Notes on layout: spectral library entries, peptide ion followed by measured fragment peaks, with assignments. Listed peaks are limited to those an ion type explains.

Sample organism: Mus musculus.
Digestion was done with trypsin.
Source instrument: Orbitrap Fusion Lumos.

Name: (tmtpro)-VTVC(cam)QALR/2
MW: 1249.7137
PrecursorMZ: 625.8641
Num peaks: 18
158.0921 26 y1-NH3
175.1187 100 y1
271.1726 25 y2-NH3
288.2030 12 y2
305.2143 80 cleaved tag
359.2395 13 y3
376.2873 17 a1
404.2825 40 b1
487.2978 19 y4
505.3305 38 b2
604.3982 37 b3
630.3020 13 y5-NH3
647.3307 14 y5
746.3989 16 y6
764.4282 17 b4
847.4449 33 y7
892.4858 15 b5
963.5233 10 b6
Probability: 99%

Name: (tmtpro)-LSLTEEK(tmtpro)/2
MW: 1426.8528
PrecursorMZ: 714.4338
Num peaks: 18
305.2144 100 cleaved tag
390.3034 29 a1
418.2983 84 b1
451.3198 88 y1
487.3188 8 b2-H2O
505.3305 28 b2
562.3516 9 y2-H2O
580.3622 30 y2
590.4188 9 a3
618.4147 24 b3
701.4522 7 b4-H2O
709.4056 16 y3
719.4618 17 b4
810.4525 22 y4
820.5077 7 a5
848.5037 13 b5
977.5450 14 b6
1010.5699 24 y6
Probability: 99%

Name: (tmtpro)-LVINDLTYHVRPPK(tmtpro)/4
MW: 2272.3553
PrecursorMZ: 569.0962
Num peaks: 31
110.0712 10 imm(H)
136.0756 14 imm(Y)
215.1390 4 internal LT
228.1341 4 internal IN
230.0770 7 internal ND
305.2144 15 cleaved tag
343.1613 6 internal IND
390.3037 11 a1
393.2380 4 internal HVR
402.1772 4 internal TYH
418.2984 68 b1
450.8010 12 y5²⁺
451.3199 55 y1
489.3719 8 a2
517.3669 100 b2
548.3740 8 y2
630.4508 32 b3
645.4249 21 y3
744.4920 5 b4
784.4999 5 y4-NH3
801.5262 8 y4
859.5198 43 b5
1037.6534 46 y6
1200.7170 36 y7
1301.7646 46 y8
1396.8379 4 y9-H2O
1414.8485 16 y9
1529.8763 12 y10
1626.8979 5 y11-NH3
1643.9200 15 y11
1757.0074 4 y12
Probability: 99%